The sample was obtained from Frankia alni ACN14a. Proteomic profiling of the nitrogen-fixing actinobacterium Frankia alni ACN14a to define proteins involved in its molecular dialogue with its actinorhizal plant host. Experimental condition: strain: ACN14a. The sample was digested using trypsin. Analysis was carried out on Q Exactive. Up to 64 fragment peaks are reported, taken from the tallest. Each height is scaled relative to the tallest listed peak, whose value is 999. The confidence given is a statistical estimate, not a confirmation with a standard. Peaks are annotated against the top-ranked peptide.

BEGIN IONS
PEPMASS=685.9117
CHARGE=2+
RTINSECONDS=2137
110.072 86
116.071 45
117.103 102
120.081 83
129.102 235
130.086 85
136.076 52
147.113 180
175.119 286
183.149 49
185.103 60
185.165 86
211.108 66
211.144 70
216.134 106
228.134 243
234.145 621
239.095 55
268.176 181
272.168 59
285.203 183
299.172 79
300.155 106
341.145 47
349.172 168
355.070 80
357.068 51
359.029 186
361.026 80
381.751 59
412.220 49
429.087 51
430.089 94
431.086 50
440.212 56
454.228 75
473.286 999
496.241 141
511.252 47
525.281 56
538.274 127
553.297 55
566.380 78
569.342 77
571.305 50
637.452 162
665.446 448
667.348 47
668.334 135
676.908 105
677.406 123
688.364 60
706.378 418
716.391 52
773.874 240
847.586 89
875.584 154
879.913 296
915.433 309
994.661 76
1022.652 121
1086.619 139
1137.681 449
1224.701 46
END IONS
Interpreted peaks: 120.081 (immonium F) | 129.102 (y(1)-H2O) | 130.086 (y(1)-NH3) | 147.113 (y(1)) | 183.149 (internal-PL-CO) | 211.144 (internal-PL) | 216.134 (y(2)-H2O) | 234.145 (y(2)) | 268.176 (b(2)-NH3) | 285.203 (b(2)) | 349.172 (y(3)) | 381.751 (b(7)²⁺) | 496.241 (y(4)) | 566.380 (b(5)) | 569.342 (b(10)²⁺) | 637.452 (a(6)) | 665.446 (b(6)) | 676.908 (parent-H2O²⁺) | 677.406 (parent-H2O²⁺ isotope) | 688.364 (y(6)-H2O) | 706.378 (y(6)) | 847.586 (a(8)) | 875.584 (b(8)) | 994.661 (a(9)) | 1022.652 (b(9)) | 1086.619 (y(10)) | 1137.681 (b(10)) | 1224.701 (b(11))
Peptide candidates:
#1 KRPALVPLFDSK (0.99)
PTMs: none; Formula: C64H107N17O16; Calculated mass: 1369.8082 Da; Explained intensity: 51%; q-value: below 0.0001; Source protein: Uncharacterized protein (FRAAL2211, Q0RNM6); Residues: 130-141; Species: Frankia alni; Observed mass: 1369.809 Da; Stretches of unproven order: K1-R2, P3-L5